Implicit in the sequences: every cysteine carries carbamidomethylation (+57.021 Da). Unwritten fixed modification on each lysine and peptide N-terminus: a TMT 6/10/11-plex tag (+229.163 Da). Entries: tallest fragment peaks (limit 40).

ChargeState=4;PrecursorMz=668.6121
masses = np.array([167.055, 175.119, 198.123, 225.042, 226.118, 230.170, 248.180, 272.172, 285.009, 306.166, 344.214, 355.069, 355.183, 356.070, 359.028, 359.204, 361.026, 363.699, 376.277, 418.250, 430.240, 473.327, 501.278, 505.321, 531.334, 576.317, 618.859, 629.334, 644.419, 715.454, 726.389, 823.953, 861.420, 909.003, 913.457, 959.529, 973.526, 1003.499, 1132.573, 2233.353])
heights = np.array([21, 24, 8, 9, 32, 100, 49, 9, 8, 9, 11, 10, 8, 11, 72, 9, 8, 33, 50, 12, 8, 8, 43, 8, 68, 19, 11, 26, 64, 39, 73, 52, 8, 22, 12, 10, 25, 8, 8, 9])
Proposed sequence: TSLIAASGKEDDLGEPQAASPR (prob. 99%)
Modifications: only the fixed ones
Theoretical neutral mass: 2670.4230 Da
Mass error: -1.4 ppm
Share of listed intensity explained: 65%
Bond coverage: 13 of 21
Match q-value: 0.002
Source protein: G protein-regulated inducer of neurite outgrowth 3 (GPRIN3, Q6ZVF9)
Position in protein: 13-34
Taxon: Homo sapiens
Neutral mass: 2670.419 Da
Residues the ladder does not order: T1-S2, A6-D12, L13-G14
Interpreted peaks:
- y1+, 175.119
- int(PQ-CO), 198.123
- int(PQ), 226.118
- intact tag, 230.170
- y2+, 272.172
- y6-H2O++, 306.166
- y7-NH3++, 355.183
- y3+, 359.204
- y7++, 363.699
- b2+, 418.250
- y4+, 430.240
- y5+, 501.278
- b3+, 531.334
- y6+, 629.334
- b4+, 644.419
- b5+, 715.454
- y7+, 726.389
- b12++, 823.953
- b14++, 909.003
- b15++, 973.526

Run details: The sample was obtained from Homo sapiens. Experimental condition: material: lung tissue; clinical group: never-smoker lung adenocarcinoma without EGFR or ALK alteration; extract: tryptic peptides, high-pH reversed-phase fraction, global proteome; fraction: 17. Proteins were digested with trypsin. MS/MS on Q Exactive, fragmentation by HCD.